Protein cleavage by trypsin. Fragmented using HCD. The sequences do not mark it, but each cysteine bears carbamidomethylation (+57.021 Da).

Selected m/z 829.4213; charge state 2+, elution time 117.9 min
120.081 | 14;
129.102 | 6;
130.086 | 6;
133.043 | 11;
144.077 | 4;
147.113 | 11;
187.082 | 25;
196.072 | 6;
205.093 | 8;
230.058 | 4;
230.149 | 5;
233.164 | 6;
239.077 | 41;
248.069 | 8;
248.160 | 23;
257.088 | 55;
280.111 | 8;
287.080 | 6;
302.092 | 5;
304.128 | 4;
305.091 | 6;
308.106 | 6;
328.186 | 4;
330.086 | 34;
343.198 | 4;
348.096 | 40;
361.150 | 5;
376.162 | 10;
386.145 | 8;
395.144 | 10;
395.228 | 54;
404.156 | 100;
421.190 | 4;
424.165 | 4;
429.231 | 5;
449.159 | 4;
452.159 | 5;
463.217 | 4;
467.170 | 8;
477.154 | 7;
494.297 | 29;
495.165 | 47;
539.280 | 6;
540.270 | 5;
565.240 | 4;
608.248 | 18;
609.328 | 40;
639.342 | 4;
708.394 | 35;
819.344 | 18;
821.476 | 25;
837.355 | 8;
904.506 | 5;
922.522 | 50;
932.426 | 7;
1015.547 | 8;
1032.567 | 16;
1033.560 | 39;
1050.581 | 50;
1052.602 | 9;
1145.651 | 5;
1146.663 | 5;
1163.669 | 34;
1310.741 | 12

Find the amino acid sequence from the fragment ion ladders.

For precursor m/z 829.4213 and charge 2+: neutral mass 1656.828 Da.

From the C-terminus, the y series, with water plus one proton (19.018) as its origin:
y1 147.113: +128.095 = K
y2 248.160: +101.047 = T
y3 395.228: +147.068 = F
y4 494.297: +99.069 = V
y5 609.328: +115.031 = D
y6 708.394: +99.066 = V
y7 821.476: +113.082 = L/I
y8 922.522: +101.046 = T
y9 1050.581: +128.059 = Q
y10 1163.669: +113.088 = L/I
y11 1310.741: +147.072 = F
Delta (MH+ - last y): 347.09 = a gap (residues unknown)

Starting from a proton (1.007), the b series reads from the N-terminus:
b(n) 348.096: +347.089 = a gap (residues unknown)
b(n) 495.165: +147.069 = F
b(n) 608.248: +113.083 = L/I
b(n) 837.355: +229.107 = perhaps Q + T (order unknown)

The steps fix <347.089>FLQTLVDVFTK, where a mass stands for residues that they leave open. I and L are not distinguished.

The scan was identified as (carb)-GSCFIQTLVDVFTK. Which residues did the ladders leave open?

347.089 = (carb)-GSC(cam) (calculated 347.090)
Peptide mass: 1656.818 Da (calculated).

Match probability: 99%
Fragment ions: 147.113 y1; 248.160 y2; 395.228 y3; 494.297 y4; 609.328 y5; 708.394 y6; 821.476 y7; 922.522 y8; 1050.581 y9; 1163.669 y10; 1310.741 y11; 348.096 b3; 495.165 b4; 608.248 b5; 837.355 b7; 129.102 y1-18; 130.086 y1-17; 230.149 y2-18; 904.506 y8-18; 1032.567 y9-18; 1033.560 y9-17; 1145.651 y10-18; 330.086 b3-18; 477.154 b4-18; 819.344 b7-18; 932.426 b8-18; 467.170 a4; 230.058 internal SC-18; 248.069 internal SC; 280.111 internal CF-28; 308.106 internal CF; 328.186 internal LVD; 343.198 internal IQT; 421.190 internal CFI; 429.231 internal TLVD; 463.217 internal DVFT; 120.081 Imm-F; 133.043 Imm-C(cam); 1146.663 y10-18 M+1